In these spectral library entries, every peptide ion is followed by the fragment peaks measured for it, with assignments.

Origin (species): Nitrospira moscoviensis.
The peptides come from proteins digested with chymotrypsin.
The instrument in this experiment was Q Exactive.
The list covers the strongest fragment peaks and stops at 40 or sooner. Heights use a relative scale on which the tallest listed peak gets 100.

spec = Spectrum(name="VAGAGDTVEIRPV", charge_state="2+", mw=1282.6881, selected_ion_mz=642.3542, ms2=[(101.072,13),(102.056,7,"E immonium"),(110.072,27),(115.088,5),(120.081,11),(129.066,11),(129.103,100),(132.102,8),(136.076,11),(143.118,25,"a2"),(147.077,6),(155.082,5),(155.119,5),(171.113,20,"b2"),(173.129,5),(182.082,7),(183.150,11),(185.165,12),(186.088,5,"int(GAG)"),(197.129,6,"y2-18"),(200.104,4,"int(AGA)"),(211.145,5),(215.140,11,"y2"),(228.135,24,"b3"),(244.130,11),(260.197,6),(268.166,8),(271.178,6),(301.115,5,"int(GAGD)"),(339.240,4),(371.242,6,"y3"),(484.326,13,"y4"),(613.372,15,"y5"),(712.441,10,"y6"),(785.458,5),(813.484,15,"y7"),(928.505,6,"y8"),(985.532,15,"y9"),(1113.590,13,"y11"),(1114.575,4)])
Confidence: secure

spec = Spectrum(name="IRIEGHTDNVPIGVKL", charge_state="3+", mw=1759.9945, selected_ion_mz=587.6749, ms2=[(129.103,100),(132.102,11,"y1"),(136.076,7),(143.118,7),(147.113,5),(156.077,5),(157.098,5),(166.087,5),(171.113,5),(183.150,18),(187.145,10),(188.071,7),(189.124,5),(205.099,5),(211.144,8),(243.170,6,"y2-17"),(253.167,5,"b2-17"),(260.198,23,"y2"),(268.166,24,"int(PIG)"),(339.240,12),(339.707,14),(353.705,6,"b6^2+"),(367.236,11,"int(VPIG)"),(416.288,5,"y4"),(461.742,15,"b8^2+"),(496.254,5),(509.759,8,"b9-18^2+"),(510.255,8,"b9-17^2+"),(518.763,36,"b9^2+"),(545.297,6),(545.791,6),(554.301,12),(559.293,8,"b10-18^2+"),(568.297,28,"b10^2+"),(569.354,7),(626.427,11,"y6"),(706.403,7,"b6"),(824.462,8,"y15^2+"),(1107.591,8,"a10"),(1135.592,9,"b10")])
Confidence: secure